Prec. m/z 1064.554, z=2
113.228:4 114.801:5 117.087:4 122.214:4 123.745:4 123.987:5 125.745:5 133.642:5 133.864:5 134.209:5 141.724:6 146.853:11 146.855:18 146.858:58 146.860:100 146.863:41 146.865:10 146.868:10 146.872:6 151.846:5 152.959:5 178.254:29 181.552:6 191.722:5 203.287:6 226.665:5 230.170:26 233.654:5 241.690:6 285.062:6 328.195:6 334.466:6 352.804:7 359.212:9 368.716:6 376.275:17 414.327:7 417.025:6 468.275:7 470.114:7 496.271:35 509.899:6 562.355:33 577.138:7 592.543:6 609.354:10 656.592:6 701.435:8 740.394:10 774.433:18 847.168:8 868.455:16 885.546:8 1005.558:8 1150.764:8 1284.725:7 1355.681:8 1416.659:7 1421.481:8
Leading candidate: [TMT6plex]-EHIMQMLQNPDWK[TMT6plex]
Chance of being right: 0.99
PTMs: a TMT 6/10/11-plex tag on the N-terminus and a TMT 6/10/11-plex tag on K13; Chemical formula: C89[13C]8H152N22[15N]2O25S2; Calculated monoisotopic mass: 2127.1011 Da; Bonds covered: 8 of 12; Measured neutral mass: 2127.093 Da
Assigned peaks:
496.271: b2
562.355: y2
230.170: tag ion
774.433: y4
376.275: y1
868.455: b5
740.394: b4
609.354: b3
359.212: b1
468.275: a2

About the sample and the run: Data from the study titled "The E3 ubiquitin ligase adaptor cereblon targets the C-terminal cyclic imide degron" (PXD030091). Species listed for the study: Homo sapiens and Bos taurus. Sample details: material: eye lens; extract: tryptic peptides, high-pH reversed-phase fraction; fraction: 4. The protein sample was treated with trypsin for digestion. MS/MS on Orbitrap Fusion Lumos, fragmentation by HCD.